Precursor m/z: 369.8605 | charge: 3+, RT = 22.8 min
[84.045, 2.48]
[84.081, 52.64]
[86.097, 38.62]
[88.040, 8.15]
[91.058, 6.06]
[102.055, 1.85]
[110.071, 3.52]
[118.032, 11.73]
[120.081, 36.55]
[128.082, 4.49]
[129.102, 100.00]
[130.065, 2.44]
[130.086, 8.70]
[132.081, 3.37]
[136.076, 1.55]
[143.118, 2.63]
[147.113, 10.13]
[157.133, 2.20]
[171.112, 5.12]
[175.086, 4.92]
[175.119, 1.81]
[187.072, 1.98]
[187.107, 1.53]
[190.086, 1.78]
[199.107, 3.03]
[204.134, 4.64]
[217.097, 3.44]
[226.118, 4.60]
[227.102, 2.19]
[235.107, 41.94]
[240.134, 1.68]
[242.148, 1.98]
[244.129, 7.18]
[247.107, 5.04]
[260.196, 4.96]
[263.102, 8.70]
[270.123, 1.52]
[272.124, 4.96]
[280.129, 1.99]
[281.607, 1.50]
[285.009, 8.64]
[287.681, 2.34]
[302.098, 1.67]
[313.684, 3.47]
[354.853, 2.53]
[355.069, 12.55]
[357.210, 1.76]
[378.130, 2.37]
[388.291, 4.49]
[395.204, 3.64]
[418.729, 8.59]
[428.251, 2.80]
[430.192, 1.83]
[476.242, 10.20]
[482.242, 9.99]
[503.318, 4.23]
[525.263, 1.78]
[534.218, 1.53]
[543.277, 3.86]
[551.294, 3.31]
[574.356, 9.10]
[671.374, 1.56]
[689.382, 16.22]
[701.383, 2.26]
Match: [Carbamidomethyl]-VDFDADKLK
Estimated probability: 85%
Also possible: something unlisted, 15%
Modified residues: carbamidomethylation on the N-terminus; Theoretical neutral mass: 1106.5608 Da; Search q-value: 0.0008; Neutral mass: 1106.560 Da
Identified fragments:
[84.045, 2.48] = n/a
[84.081, 52.64] = Imm-K-NH3
[86.097, 38.62] = Imm-L/I
[88.040, 8.15] = Imm-D
[91.058, 6.06] = n/a
[102.055, 1.85] = n/a
[110.071, 3.52] = n/a
[118.032, 11.73] = n/a
[120.081, 36.55] = Imm-F
[128.082, 4.49] = n/a
[129.102, 100.00] = a1
[130.065, 2.44] = n/a
[130.086, 8.70] = y1-NH3
[132.081, 3.37] = n/a
[136.076, 1.55] = n/a
[143.118, 2.63] = n/a
[147.113, 10.13] = y1
[157.133, 2.20] = n/a
[171.112, 5.12] = n/a
[175.086, 4.92] = n/a
[175.119, 1.81] = n/a
[187.072, 1.98] = DA internal
[187.107, 1.53] = n/a
[190.086, 1.78] = n/a
[199.107, 3.03] = n/a
[204.134, 4.64] = n/a
[217.097, 3.44] = n/a
[226.118, 4.60] = n/a
[227.102, 2.19] = n/a
[235.107, 41.94] = DF-CO internal
[240.134, 1.68] = n/a
[242.148, 1.98] = n/a
[244.129, 7.18] = a2
[247.107, 5.04] = n/a
[260.196, 4.96] = y2
[263.102, 8.70] = DF internal
[270.123, 1.52] = n/a
[272.124, 4.96] = b2
[280.129, 1.99] = n/a
[281.607, 1.50] = n/a
[285.009, 8.64] = n/a
[287.681, 2.34] = y5 2+
[302.098, 1.67] = DAD internal
[313.684, 3.47] = n/a
[354.853, 2.53] = n/a
[355.069, 12.55] = n/a
[357.210, 1.76] = DKL internal
[378.130, 2.37] = DFD internal
[388.291, 4.49] = y3
[395.204, 3.64] = n/a
[418.729, 8.59] = y7 2+
[428.251, 2.80] = ADKL internal
[430.192, 1.83] = DADK internal
[476.242, 10.20] = y8 2+
[482.242, 9.99] = n/a
[503.318, 4.23] = y4
[525.263, 1.78] = n/a
[534.218, 1.53] = b4
[543.277, 3.86] = n/a
[551.294, 3.31] = n/a
[574.356, 9.10] = y5
[671.374, 1.56] = y6-H2O
[689.382, 16.22] = y6
[701.383, 2.26] = n/a

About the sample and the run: Sample details: method: data-dependent acquisition. Digestion: trypsin. MS/MS fragmentation: HCD.